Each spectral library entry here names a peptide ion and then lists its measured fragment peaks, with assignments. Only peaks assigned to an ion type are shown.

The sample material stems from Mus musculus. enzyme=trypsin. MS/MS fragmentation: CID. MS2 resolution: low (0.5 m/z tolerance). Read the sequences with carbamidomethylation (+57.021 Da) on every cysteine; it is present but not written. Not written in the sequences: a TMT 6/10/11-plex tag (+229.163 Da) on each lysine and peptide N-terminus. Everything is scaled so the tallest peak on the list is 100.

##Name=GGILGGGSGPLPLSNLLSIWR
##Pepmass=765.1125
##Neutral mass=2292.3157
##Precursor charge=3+
361.18 = 37.8 <y2> / 362.09 = 9.3 <y2 isotope> / 474.26 = 14.3 <y3> / 491.58 = 12.7 <b10 2+> / 548.54 = 29.0 <b11 2+>
561.15 = 51.7 <y4> / 562.16 = 17.3 <y4 isotope> / 570.09 = 21.2 <b4> / 600.03 = 56.7 <y10 2+> / 653.57 = 16.6 <b13 2+>
674.27 = 12.8 <y5> / 705.09 = 29.4 <y12 2+> / 713.34 = 15.3 <a7> / 733.55 = 17.1 <y13 2+> / 810.60 = 78.6 <b16 2+>
867.23 = 100.0 <b17 2+> / 885.30 = 22.6 <b9> / 886.30 = 9.7 <b9 isotope> / 901.44 = 16.6 <y7> / 902.31 = 11.7 <y7 isotope>
910.67 = 15.2 <b18 2+> / 1060.46 = 78.9 <b20 2+> / 1095.52 = 22.3 <b11> / 1096.44 = 13.8 <b11 isotope> / 1198.54 = 30.9 <y10>
1199.54 = 28.7 <y10 isotope>
END
Estimated confidence: 0.99

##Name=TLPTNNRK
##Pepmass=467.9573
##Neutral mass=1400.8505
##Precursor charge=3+
331.15 = 10.7 <b1> / 376.40 = 31.7 <y1> / 436.08 = 16.8 <b6 2+> / 444.28 = 45.7 <b2> / 445.34 = 14.1 <b2 isotope>
462.05 = 100.0 <prec-H2O 3+> / 513.74 = 21.4 <b7 2+> / 536.55 = 29.0 <y7 2+> / 642.21 = 12.0 <b4> / 756.26 = 6.4 <b5>
END
Estimated confidence: 0.99